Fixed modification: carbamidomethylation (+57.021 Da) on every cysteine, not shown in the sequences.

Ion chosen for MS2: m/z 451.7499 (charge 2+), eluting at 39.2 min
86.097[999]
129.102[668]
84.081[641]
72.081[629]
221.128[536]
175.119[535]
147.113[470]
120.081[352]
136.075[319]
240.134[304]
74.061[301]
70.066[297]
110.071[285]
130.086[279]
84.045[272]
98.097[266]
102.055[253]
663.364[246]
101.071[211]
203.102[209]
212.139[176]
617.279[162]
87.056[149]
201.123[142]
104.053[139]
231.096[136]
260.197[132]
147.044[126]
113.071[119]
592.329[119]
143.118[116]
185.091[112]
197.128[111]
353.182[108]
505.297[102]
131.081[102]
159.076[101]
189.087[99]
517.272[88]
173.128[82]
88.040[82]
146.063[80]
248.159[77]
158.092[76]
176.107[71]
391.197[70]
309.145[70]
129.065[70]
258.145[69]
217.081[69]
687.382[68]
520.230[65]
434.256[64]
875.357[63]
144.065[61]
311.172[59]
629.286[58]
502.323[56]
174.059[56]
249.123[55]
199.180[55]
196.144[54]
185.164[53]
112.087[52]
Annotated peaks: 147.113 -> y(1) | 260.197 -> y(2) | 434.256 -> y(4) | 505.297 -> y(5) | 592.329 -> y(6) | 663.364 -> y(7) | 240.134 -> b(2) | 311.172 -> b(3) | 129.102 -> y(1)-H2O | 130.086 -> y(1)-NH3 | 98.097 -> a(1) | 212.139 -> a(2) | 72.081 -> immonium V | 84.081 -> immonium K-NH3 | 86.097 -> immonium L/I | 87.056 -> immonium N
Possible identities:
  [Delta:H(2)C(2)]-VNASASSLK [probable]
Bond coverage: 6 of 8
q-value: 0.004
From protein: Fascin (Fscn1, Q61553)
Protein's organism: Mus musculus
Precursor neutral mass: 901.485 Da
Residues the ladder does not order: V1-N2

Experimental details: The sample was obtained from Mus musculus. Sample details: material: whole brain lysate immunoprecipitate; treatment: anti-Gαo IP, GTPγS; dose: 100 µM nucleotide; extract: gel plug in-gel tryptic digest. The digesting enzyme was trypsin. Recorded on Q Exactive Plus.